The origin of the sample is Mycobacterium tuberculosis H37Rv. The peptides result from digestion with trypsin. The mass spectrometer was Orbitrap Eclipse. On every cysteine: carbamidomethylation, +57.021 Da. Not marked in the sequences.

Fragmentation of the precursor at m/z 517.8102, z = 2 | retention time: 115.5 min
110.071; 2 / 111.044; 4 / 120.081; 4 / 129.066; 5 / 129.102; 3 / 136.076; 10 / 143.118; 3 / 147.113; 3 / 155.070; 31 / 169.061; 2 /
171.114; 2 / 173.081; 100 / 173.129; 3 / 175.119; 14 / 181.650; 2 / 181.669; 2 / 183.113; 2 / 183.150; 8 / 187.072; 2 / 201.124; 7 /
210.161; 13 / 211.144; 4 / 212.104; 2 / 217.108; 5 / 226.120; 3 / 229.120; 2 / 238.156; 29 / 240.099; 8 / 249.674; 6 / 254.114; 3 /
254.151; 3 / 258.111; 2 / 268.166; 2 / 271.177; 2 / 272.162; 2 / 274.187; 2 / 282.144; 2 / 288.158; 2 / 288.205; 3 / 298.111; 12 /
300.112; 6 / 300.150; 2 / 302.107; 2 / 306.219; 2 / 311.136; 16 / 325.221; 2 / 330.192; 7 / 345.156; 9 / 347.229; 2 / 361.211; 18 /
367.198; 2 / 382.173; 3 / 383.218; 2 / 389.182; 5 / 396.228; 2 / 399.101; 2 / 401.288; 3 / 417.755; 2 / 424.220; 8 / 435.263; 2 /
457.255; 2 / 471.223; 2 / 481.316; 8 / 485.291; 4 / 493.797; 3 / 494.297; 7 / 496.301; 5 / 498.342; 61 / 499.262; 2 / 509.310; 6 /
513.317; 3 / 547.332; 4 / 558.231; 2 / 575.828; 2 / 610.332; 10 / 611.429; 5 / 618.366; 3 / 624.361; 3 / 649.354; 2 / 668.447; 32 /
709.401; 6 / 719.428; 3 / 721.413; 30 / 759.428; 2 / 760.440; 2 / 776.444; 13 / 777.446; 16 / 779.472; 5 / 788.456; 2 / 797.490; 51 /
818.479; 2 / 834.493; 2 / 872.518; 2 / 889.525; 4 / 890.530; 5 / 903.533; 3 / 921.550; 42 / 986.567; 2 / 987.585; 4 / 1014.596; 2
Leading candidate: ISLPQIHAR [strong]
Modified residues: none
Calculated monoisotopic mass: 1033.6033 Da
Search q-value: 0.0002
From protein: NAD(P)H dehydrogenase (quinone) (lpdA, P9WHH7)
Residues: 81-89
Species: Mycobacterium tuberculosis
Precursor neutral mass: 1033.606 Da
Residues the ladder does not order: I1-S2, H7-A8
Fragment annotation: y6 at 721.413 | y6^2 at 361.211 | y1 at 175.119 | b2 at 201.124 | y4 at 496.301 | y5 at 624.361 | a2 at 173.129 | immonium H at 110.071 | y3 at 383.218 | y7 at 834.493 | y7^2 at 417.755 | b2-H2O at 183.113